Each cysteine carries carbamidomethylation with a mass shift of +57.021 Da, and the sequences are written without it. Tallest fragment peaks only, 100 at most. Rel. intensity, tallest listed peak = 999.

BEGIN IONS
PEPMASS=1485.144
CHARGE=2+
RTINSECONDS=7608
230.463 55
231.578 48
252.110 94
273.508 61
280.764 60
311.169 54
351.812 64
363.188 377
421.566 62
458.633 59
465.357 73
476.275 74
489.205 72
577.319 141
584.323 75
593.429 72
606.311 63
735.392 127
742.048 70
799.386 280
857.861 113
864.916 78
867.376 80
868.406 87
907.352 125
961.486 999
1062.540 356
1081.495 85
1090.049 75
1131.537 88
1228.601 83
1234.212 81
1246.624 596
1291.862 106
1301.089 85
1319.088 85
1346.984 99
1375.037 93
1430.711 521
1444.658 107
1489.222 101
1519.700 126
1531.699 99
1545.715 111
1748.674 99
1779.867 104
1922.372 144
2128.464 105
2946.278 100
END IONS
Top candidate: [Carbamyl]-IDWGEEYSNSGGGGSPSPSTPESATLSEK
Certainty: 90%
Runners-up: none
Formula: C124H185N33O52
Source protein: Protein Niban 2 (NIBAN2, Q96TA1)
Position in protein: 587-615
Stretches of unproven order: I1-S15, P16-S17, P18-S19, P21-E22, S23-A24, S27-K29
Labelled peaks:
y3: 363.188
y4: 476.275
y5: 577.319
y7: 735.392
y19-NH3++: 864.916
y9: 961.486
y10: 1062.540
y12-H2O: 1228.601
y12: 1246.624
y14: 1430.711

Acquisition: Biological source: Homo sapiens. Recorded for this sample: strain: A549; material: cells; treatment: TNF-alpha; extract: TiO2 phosphopeptide enrichment. The fragments were produced by HCD.